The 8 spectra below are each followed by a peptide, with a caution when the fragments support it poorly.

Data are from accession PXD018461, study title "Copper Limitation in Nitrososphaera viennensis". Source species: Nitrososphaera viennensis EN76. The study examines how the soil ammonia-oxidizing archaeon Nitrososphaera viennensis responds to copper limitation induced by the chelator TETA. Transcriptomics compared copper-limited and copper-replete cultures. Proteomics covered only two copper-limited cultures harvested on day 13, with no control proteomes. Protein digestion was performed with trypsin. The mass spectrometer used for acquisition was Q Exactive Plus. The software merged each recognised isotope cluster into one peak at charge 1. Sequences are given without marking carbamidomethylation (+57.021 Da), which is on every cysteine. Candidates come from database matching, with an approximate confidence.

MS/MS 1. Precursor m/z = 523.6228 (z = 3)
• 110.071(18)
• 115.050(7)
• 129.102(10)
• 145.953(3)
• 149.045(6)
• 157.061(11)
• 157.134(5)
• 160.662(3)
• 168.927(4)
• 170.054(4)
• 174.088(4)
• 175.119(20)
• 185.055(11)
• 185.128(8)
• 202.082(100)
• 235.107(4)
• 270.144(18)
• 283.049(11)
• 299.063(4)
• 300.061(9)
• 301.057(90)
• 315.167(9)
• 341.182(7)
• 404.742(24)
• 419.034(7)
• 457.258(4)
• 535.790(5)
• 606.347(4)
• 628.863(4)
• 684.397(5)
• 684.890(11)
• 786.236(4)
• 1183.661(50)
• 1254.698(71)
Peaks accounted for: 202.08 [b2]; 1254.70 [y10]; 1183.66 [y9]; 404.74 [y6²⁺]; 175.12 [y1]; 185.06 [b2-NH3]; 315.17 [b3]; 185.13 [internal-IA]; 535.79 [y8²⁺]; 684.40 [y11²⁺]; 157.13 [internal-IA-CO]; 174.09 [a2]
ID: SNIAIFDTFKTRR
Confidence: 99%
Other candidates: none
Calculated monoisotopic mass: 1567.8471 Da
Bonds covered: 6 of 12
Species: Nitrososphaera viennensis
Residues the ladder does not order: S1-N2, F6-D7, T8-R12

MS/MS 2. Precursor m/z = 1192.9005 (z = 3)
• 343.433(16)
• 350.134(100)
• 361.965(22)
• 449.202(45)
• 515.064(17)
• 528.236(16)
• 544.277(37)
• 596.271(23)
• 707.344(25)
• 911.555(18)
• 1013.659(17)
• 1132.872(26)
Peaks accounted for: 350.13 [b3]; 449.20 [b4]; 544.28 [y4]; 707.34 [y5]; 596.27 [b5]
ID: SFDVFMSKPMPEWGGDLSKIDFQNIYYYAK
Confidence: 60%
Other candidates: none

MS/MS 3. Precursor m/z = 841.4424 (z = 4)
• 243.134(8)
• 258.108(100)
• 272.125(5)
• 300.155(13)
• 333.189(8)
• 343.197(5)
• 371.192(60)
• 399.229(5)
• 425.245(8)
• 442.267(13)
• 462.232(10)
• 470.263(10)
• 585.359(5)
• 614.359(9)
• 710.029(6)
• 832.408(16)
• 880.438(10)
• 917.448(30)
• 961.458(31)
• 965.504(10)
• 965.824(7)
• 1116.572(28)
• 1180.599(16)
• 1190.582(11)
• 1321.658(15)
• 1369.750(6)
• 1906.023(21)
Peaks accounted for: 258.11 [b3]; 371.19 [b4]; 961.46 [y8]; 917.45 [y17²⁺]; 1116.57 [y21²⁺]; 832.41 [y7]; 1180.60 [y22²⁺]; 1321.66 [y11]; 442.27 [a5]; 300.16 [internal-GEL]; 1190.58 [y10]; 462.23 [y4]; 470.26 [b5]; 880.44 [y16-NH3²⁺]; 243.13 [internal-EL]; 333.19 [y3]; 343.20 [a4]; 272.13 [internal-AEA]
ID: AGELVGVYTLKGEIVGLAEAAMTKEQIEESAR
Confidence: 90%
Other candidates: none
Calculated monoisotopic mass: 3361.7439 Da
Bonds covered: 12 of 31
Species: Nitrososphaera viennensis
Residues the ladder does not order: A1-E3, G6-L10, G12-V15, G16-A21, T23-K24, Q26-E28, S30-R32

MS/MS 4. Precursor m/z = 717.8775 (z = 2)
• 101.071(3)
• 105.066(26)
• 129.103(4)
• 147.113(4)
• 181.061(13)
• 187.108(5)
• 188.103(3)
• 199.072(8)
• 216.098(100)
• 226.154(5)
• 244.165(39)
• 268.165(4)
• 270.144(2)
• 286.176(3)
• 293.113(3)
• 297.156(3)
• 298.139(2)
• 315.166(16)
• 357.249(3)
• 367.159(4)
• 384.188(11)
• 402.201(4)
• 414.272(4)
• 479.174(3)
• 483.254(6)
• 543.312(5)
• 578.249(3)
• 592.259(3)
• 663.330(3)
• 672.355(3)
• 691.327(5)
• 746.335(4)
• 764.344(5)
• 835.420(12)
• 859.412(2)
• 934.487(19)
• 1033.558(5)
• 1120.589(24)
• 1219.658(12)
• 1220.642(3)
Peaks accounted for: 216.10 [b2]; 244.17 [y2]; 1120.59 [y10]; 934.49 [y8]; 315.17 [b3]; 835.42 [y7]; 1219.66 [y11]; 384.19 [b4-H2O]; 199.07 [b2-NH3]; 483.25 [b5-H2O]; 1033.56 [y9]; 543.31 [y5]; 187.11 [internal-VS]; 226.15 [y2-H2O]; 414.27 [y4]; 268.17 [internal-GIP]; 402.20 [b4]; 147.11 [y1]; 129.10 [y1-H2O]; 479.17 [internal-YEEG]; 672.36 [y6]; 286.18 [internal-VSV]; 357.25 [y3]; 297.16 [b3-H2O]; 188.10 [a2]; 101.07 [imm. Q]; 293.11 [internal-YE]; 298.14 [b3-NH3]
ID: SQVSVVYEEGIPK
Confidence: 99%
Other candidates: none
Calculated monoisotopic mass: 1433.7402 Da
Bonds covered: 11 of 12
Species: Nitrososphaera viennensis
Residues the ladder does not order: S1-Q2

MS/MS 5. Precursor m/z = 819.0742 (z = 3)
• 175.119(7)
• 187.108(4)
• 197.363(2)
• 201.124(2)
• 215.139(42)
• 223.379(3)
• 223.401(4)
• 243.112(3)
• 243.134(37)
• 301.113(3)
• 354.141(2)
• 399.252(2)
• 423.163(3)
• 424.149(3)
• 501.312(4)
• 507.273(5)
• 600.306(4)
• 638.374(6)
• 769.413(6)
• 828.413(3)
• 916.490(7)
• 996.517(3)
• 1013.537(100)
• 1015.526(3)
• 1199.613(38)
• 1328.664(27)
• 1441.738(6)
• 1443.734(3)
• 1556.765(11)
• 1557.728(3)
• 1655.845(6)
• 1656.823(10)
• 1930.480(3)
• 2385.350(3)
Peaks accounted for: 1013.54 [y8]; 215.14 [a2]; 1199.61 [y9]; 243.13 [b2]; 1328.66 [y10]; 1556.77 [y12]; 916.49 [y7]; 175.12 [y1]; 638.37 [y5]; 769.41 [y6]; 1655.85 [y13]; 1441.74 [y11]; 507.27 [y8²⁺]; 600.31 [y9²⁺]; 501.31 [y4]; 187.11 [internal-SV]; 996.52 [y8-NH3]; 828.41 [y13²⁺]; 301.11 [internal-ENG]
ID: LEENGASVVDIEWPFMHNLVR
Confidence: 99%
Other candidates: none
Calculated monoisotopic mass: 2454.2002 Da
Bonds covered: 12 of 20
Species: Nitrososphaera viennensis
Residues the ladder does not order: L1-E2, E3-V8, N18-V20

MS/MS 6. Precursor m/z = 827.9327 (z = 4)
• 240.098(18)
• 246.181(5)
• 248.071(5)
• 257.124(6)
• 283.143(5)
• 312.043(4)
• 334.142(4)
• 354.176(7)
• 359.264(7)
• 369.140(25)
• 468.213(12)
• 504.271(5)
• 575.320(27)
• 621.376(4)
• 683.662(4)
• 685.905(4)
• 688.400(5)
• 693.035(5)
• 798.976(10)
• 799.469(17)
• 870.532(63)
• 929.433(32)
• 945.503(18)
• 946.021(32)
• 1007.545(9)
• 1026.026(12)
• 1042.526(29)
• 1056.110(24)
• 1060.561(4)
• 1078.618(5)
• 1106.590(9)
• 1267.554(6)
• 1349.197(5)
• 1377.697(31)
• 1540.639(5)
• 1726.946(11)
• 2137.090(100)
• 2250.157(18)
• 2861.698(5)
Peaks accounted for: 2137.09 [y18]; 870.53 [y8]; 929.43 [b8-NH3]; 1042.53 [b9-NH3]; 369.14 [b3-NH3]; 2250.16 [y19]; 945.50 [y16²⁺]; 240.10 [b2-NH3]; 799.47 [y14²⁺]; 468.21 [b4-NH3]; 1726.95 [y15]; 359.26 [y3]; 257.12 [b2]; 248.07 [internal-SC]; 246.18 [y2]; 334.14 [internal-FGE]
ID: QQEVKFGEILSCYEEVNEKKPSVIDIVK
Confidence: 90%
Other candidates: none
Calculated monoisotopic mass: 3307.7010 Da
Bonds covered: 9 of 27
Species: Nitrososphaera viennensis
Residues the ladder does not order: E3-I9, S11-C12, E15-K20, P21-D25, V27-K28

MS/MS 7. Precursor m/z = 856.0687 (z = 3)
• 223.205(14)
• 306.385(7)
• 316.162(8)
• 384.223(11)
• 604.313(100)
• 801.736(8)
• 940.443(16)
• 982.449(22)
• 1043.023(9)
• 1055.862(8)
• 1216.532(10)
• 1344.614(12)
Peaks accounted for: 604.31 [y5]; 940.44 [b7]; 1344.61 [b10]; 1216.53 [b9]
ID: EQRPWGWFEQFNKNDPCTVK
Confidence: 60%
Other candidates: none

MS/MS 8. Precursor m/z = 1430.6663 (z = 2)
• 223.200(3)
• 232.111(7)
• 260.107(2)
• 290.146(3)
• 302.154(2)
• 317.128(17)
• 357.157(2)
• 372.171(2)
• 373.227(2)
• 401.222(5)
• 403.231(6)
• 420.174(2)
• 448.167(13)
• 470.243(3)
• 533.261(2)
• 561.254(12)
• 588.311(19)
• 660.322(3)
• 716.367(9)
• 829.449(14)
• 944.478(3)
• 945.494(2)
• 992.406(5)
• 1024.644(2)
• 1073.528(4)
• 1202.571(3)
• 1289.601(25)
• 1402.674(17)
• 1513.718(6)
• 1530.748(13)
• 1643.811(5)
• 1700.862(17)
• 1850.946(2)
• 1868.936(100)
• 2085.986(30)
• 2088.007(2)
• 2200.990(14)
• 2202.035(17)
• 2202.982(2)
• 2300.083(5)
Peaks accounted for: 1868.94 [y17]; 2085.99 [y19]; 1289.60 [y11]; 588.31 [y5]; 317.13 [b3]; 1402.67 [y12]; 1700.86 [y15]; 829.45 [y7]; 2200.99 [y20]; 448.17 [b4]; 1530.75 [y13]; 561.25 [b5]; 716.37 [y6]; 232.11 [a2]; 403.23 [y3]; 1513.72 [y13-NH3]; 2300.08 [y21]; 401.22 [internal-VGML]; 1643.81 [y14]; 992.41 [b9]; 1073.53 [y9]; 1202.57 [y10]; 944.48 [y8]; 290.15 [y2]; 660.32 [b6]; 420.17 [a4]; 302.15 [internal-GML]; 533.26 [a5]; 260.11 [b2]; 1850.95 [y17-H2O]
ID: CVGMLVDGCPAGLQLSEEDIQGQLDR
Confidence: 99%
Other candidates: none
Calculated monoisotopic mass: 2859.3201 Da
Bonds covered: 20 of 25
Species: Nitrososphaera viennensis
Residues the ladder does not order: C1-V2, G8-C9, P10-A11, G22-Q23, D25-R26